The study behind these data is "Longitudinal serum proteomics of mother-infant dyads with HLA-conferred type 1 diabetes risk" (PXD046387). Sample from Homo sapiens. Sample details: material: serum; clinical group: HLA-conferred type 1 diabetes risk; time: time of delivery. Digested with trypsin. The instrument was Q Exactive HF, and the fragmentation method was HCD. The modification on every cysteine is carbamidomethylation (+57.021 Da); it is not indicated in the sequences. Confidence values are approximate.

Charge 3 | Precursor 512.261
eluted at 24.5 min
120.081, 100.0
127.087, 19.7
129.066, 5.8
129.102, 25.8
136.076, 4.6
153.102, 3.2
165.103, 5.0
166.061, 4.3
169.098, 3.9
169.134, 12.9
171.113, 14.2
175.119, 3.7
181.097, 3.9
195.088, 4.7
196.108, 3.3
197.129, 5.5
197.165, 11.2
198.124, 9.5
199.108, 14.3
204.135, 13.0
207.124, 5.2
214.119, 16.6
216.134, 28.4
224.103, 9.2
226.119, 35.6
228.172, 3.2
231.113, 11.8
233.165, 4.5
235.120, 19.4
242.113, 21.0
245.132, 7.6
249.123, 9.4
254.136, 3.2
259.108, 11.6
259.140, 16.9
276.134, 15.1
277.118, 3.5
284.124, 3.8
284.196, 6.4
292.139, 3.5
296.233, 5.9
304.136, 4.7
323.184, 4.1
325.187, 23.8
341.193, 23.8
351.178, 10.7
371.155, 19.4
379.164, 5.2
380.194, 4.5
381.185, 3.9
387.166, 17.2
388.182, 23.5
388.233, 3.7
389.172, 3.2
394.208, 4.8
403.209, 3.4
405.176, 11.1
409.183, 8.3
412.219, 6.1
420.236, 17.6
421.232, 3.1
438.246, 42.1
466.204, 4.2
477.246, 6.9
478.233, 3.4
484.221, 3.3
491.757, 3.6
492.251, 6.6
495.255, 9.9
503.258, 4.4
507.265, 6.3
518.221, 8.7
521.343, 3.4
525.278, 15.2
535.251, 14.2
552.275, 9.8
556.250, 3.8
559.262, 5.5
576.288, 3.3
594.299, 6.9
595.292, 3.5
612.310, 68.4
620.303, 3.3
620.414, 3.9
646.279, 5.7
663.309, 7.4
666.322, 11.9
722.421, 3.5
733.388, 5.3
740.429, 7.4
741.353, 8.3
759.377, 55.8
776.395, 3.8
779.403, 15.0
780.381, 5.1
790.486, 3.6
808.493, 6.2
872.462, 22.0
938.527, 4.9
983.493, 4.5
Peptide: (carb)-SKEFQLFSSPHGK (0.80)
Observed mass: 1533.761 Da
Labelled peaks:
* 204.14 = y2
* 341.19 = y3
* 438.25 = y4
* 525.28 = y5
* 612.31 = y6
* 759.38 = y7
* 380.19 = y7²⁺
* 872.46 = y8
* 259.14 = b2
* 388.18 = b3
* 535.25 = b4
* 663.31 = b5
* 776.40 = b6
* 666.32 = b11²⁺
* 129.10 = y1-H2O
* 323.18 = y3-H2O
* 420.24 = y4-H2O
* 507.27 = y5-H2O
* 254.14 = y5-H2O²⁺
* 594.30 = y6-H2O
* 983.49 = y9-NH3
* 491.76 = y9-H2O²⁺
* 492.25 = y9-NH3²⁺
* 242.11 = b2-NH3
* 371.16 = b3-NH3
* 518.22 = b4-NH3
* 646.28 = b5-NH3
* 195.09 = internal-HG
* 207.12 = internal-PH-CO
* 235.12 = internal-PH
* 249.12 = internal-EF-CO
* 259.11 = internal-EF-H2O
* 276.13 = internal-FQ
* 277.12 = internal-EF
* 292.14 = internal-PHG
* 387.17 = internal-EFQ-H2O
* 405.18 = internal-EFQ
* 409.18 = internal-SSPH
* 120.08 = imm. F